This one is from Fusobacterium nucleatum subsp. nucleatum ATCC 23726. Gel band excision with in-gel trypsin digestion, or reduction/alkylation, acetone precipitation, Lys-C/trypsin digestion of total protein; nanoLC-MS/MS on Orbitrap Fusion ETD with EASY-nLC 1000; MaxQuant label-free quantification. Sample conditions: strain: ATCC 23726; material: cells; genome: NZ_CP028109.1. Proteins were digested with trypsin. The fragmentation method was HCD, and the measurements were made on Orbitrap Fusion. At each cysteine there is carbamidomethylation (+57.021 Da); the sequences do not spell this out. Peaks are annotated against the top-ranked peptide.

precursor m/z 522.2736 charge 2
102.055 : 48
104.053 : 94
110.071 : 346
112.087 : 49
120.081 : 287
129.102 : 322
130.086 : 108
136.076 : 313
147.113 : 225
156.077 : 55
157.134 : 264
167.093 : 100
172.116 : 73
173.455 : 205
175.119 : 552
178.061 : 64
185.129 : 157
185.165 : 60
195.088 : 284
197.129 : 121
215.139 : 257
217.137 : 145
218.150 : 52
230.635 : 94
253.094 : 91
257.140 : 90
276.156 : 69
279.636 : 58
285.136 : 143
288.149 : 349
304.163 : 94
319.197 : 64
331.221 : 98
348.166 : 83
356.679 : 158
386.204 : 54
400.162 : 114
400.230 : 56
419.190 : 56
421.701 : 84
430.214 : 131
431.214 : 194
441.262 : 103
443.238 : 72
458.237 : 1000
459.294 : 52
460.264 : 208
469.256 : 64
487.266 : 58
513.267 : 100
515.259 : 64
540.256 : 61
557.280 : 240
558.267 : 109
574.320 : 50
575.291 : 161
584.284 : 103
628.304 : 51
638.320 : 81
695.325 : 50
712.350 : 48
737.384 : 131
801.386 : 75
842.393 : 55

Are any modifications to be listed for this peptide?
Yes. What should be reported: deamidation on N5.

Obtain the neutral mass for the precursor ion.
1042.533 Da; that is (m/z − 1.00728) times 2.

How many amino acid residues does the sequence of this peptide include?
Length: 8 residues.

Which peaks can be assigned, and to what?
- 175.12: y_1
- 288.15: y_4++
- 110.07: imm(H)
- 120.08: imm(F)
- 157.13: a_2
- 557.28: y_4-H2O
- 460.26: y_3
- 575.29: y_4
- 356.68: y_5++
- 185.13: b_2
- 285.14: int. FH
- 430.21: y_6++
- 400.16: int. FHN(deam)
- 558.27: y_4-NH3
- 584.28: b_5
- 441.26: a_4
- 513.27: parent-H2O++
- 331.22: y_2
- 253.09: int. HN(deam)
- 257.14: int. FH-CO
- 421.70: y_6-NH3++
- 443.24: y_3-NH3
- 469.26: b_4
- 279.64: y_4-NH3++
- 842.39: y_6-NH3
- 112.09: imm(R-NH3)
- 102.06: imm(E)
- 712.35: y_5

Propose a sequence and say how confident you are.
- AIFHN(deam)ERR (near certain, 99%)

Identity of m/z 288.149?
The ion observed at m/z 288.149 is y_4++. It represents the last 4 residues (NERR), charge 2+.

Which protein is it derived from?
L-lactate dehydrogenase (ldh, Q8RED8), residues 245 to 252.